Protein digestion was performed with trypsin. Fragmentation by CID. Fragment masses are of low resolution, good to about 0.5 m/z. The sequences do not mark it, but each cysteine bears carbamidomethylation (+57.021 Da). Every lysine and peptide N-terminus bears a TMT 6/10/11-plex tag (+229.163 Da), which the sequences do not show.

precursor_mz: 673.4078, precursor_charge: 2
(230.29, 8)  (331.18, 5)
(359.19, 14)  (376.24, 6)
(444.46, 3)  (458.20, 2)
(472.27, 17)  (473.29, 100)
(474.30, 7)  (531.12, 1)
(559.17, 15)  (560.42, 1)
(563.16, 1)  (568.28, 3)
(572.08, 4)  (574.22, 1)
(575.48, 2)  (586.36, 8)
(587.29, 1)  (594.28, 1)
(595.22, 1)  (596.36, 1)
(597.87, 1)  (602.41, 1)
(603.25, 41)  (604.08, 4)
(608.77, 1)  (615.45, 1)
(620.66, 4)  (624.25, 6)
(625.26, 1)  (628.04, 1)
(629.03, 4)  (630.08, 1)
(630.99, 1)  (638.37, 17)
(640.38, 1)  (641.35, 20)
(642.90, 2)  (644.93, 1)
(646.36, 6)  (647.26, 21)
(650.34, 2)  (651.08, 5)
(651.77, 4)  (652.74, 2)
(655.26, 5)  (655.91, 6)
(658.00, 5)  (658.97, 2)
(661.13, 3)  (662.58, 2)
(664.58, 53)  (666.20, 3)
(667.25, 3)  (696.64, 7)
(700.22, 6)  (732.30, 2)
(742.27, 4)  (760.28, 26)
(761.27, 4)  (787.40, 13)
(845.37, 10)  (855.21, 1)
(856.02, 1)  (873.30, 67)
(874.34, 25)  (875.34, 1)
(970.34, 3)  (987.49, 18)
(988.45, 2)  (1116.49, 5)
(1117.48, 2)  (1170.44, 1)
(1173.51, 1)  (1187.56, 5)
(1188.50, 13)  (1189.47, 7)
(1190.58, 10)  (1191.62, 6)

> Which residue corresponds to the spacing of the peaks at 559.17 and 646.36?
The gap comes to 87.19. The residue that fits is serine (S), residue mass 87.03.

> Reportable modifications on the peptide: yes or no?
No, none.

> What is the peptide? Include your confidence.
ELSSNIPK
Posterior probability: 98%
Other candidates: none found

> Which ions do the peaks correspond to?
y1: 376.24
y2: 473.29
y3: 586.36
y4: 700.22
y5: 787.40
y7: 987.49
b1: 359.19
b2: 472.27
b3: 559.17
b4: 646.36
b5: 760.28
b6: 873.30
y3-H2O: 568.28
b5-H2O: 742.27
a1: 331.18
a6: 845.37
precursor-H2O^2: 664.58
y2+i: 474.30
y3+i: 587.29
b5+i: 761.27
y7+i: 988.45

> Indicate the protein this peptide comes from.
BTB/POZ domain-containing protein 8 (Btbd8, D3YUB6), residues 1550 to 1557; it is shared, with other genes numbering 3.

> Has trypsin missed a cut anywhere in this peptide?
It has none.

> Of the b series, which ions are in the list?
b1, b2, b3, b4, b5 and b6.

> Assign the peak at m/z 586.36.
m/z: 586.36 | Ion: y3 | Description: the last 3 residues (IPK), charge 1+